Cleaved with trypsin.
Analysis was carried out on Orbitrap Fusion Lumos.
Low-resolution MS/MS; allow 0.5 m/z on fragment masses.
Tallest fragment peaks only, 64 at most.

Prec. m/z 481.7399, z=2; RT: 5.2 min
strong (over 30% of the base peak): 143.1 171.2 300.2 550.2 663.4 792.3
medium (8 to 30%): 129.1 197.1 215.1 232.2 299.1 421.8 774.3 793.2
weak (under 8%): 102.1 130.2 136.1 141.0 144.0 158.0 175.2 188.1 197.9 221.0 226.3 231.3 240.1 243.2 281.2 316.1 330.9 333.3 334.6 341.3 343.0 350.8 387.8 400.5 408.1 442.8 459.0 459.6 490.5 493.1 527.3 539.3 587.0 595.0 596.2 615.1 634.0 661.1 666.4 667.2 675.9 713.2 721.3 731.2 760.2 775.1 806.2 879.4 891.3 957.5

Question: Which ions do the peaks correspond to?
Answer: 143.1 a2 | 171.2 b2 | 175.2 y1 | 215.1 y2-NH3 | 232.2 y2 | 300.2 b3 | 333.3 y3 | 550.2 y5 | 663.4 y6 | 792.3 y7 | 793.2 y7 isotope

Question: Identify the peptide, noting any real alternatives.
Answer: AVELGC(cam)TGR 0.99

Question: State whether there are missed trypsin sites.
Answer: No site was missed.

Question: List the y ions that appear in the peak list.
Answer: y1, y2, y3, y5, y6 and y7.

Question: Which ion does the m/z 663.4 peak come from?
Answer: m/z 663.4: y6, the last 6 residues (LGCTGR), charge 1+.